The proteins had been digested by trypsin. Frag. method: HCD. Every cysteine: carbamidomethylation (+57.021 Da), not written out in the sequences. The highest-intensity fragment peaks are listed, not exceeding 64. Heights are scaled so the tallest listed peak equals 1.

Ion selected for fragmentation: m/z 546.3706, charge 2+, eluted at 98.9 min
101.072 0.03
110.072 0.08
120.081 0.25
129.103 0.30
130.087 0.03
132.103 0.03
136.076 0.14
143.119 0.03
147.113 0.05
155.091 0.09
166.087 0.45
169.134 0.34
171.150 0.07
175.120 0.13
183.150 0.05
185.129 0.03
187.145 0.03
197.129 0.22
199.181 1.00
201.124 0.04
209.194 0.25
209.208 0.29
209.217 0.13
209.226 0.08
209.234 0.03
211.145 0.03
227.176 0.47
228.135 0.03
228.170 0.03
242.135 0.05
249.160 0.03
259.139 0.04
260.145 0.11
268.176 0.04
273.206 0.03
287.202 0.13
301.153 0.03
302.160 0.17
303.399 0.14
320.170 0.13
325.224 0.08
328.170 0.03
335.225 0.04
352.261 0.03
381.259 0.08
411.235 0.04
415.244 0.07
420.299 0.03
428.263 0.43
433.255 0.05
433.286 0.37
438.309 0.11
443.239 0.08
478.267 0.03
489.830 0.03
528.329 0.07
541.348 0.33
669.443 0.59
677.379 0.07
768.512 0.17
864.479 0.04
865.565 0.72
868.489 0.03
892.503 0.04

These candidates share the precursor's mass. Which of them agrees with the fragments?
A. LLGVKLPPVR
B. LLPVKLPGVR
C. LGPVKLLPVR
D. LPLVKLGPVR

Option: B; peptide: LLPVKLPGVR. Looking at matched b and y ions, we get 5 for A, 10 for B, 2 for C and 8 for D.

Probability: 0.99
Assignments: [(169.134, "internal-PV-CO"), (175.120, "y1"), (183.150, "internal-LP-CO"), (197.129, "internal-PV"), (199.181, "a2"), (211.145, "internal-LP"), (227.176, "b2"), (228.170, "internal-VK"), (325.224, "internal-PVK"), (335.225, "y6++"), (411.235, "y4-NH3"), (428.263, "y4"), (433.286, "y8++"), (438.309, "internal-LPVK"), (489.830, "y9++"), (541.348, "y5"), (669.443, "y6"), (768.512, "y7"), (865.565, "y8")]